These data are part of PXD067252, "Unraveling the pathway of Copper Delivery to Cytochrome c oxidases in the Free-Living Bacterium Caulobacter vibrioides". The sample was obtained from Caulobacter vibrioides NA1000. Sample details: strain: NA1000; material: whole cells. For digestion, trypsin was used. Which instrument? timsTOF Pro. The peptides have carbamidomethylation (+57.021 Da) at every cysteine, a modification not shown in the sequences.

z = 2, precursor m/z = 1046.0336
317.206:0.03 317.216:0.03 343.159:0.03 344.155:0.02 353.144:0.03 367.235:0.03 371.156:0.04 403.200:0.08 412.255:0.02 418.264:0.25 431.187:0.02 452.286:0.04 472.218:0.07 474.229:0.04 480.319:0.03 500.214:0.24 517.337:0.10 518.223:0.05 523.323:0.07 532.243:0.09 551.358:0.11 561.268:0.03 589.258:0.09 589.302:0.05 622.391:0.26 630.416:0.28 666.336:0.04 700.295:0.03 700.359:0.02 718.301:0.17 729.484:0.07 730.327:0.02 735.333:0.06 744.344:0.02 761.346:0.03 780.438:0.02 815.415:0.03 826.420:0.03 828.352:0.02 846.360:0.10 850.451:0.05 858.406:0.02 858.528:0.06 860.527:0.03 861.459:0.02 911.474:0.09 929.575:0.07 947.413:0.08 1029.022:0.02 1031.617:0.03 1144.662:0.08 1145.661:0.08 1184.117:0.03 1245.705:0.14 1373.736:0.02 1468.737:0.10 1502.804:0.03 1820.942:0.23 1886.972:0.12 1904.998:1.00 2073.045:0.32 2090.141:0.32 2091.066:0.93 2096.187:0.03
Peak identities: 1904.998 (y(18)), 2091.066 (precursor), 630.416 (y(6)), 418.264 (y(4)), 500.214 (b(5)-18), 718.301 (b(7)), 1245.705 (y(12)), 1886.972 (y(18)-18), 846.360 (b(8)), 517.337 (y(5)), 589.258 (b(6)), 403.200 (int APSF), 947.413 (b(9)), 1145.661 (y(11) 13C), 1144.662 (y(11)), 729.484 (y(7)), 929.575 (y(9)), 858.528 (y(8)), 518.223 (b(5)), 371.156 (b(4)), 700.295 (b(7)-18), 317.216 (y(3)), 1502.804 (y(14)), 343.159 (a(4)), 353.144 (b(4)-18), 561.268 (a(6)), 1373.736 (y(13)), 828.352 (b(8)-18), 344.155 (int QTN)
Rank 1: DAPSFAEQTNTAEVLVTGIK
Certainty: 99%
PTMs: none
Molecular formula: C91H147N23O33
Monoisotopic mass: 2090.0532 Da
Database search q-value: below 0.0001
Protein: ATP synthase subunit beta (atpD, Q9A2V9)
Protein's organism: Caulobacter vibrioides
Precursor neutral mass: 2090.053 Da